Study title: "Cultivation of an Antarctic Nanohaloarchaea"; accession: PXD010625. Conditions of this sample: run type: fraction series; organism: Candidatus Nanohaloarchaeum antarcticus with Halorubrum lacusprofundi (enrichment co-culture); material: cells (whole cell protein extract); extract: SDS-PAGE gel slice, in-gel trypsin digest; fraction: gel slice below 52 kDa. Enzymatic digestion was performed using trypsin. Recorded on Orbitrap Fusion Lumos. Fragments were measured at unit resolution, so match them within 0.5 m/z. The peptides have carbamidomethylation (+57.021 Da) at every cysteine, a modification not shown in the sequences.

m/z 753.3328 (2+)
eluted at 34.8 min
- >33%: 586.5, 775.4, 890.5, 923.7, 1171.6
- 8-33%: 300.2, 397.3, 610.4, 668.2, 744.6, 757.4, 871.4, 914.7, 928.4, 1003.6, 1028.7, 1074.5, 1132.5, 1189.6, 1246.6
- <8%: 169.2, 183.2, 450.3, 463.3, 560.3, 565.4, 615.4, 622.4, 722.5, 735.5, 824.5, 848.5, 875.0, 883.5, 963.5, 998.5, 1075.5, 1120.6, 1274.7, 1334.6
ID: TGTGGGFGNFFCAGR
Reliability: confident, 99%
PTMs: only the fixed ones
Calculated monoisotopic mass: 1504.6517 Da
Error: -0.5 ppm
Explained intensity: 23%
Backbone bonds with an ion: 9 of 14
Observed mass: 1504.651 Da
Order not fixed by the main ion series: T1-T3, G6-F7, C12-A13, G14-R15
Peaks accounted for: b4-NH3 = 300.2; y4 = 463.3; b7-H2O = 560.3; y5 = 610.4; precursor-H2O++ = 744.6; y6 = 757.4; y7 = 871.4; y8 = 928.4; y10 = 1132.5; y11 = 1189.6; y12 = 1246.6; b13 = 1274.7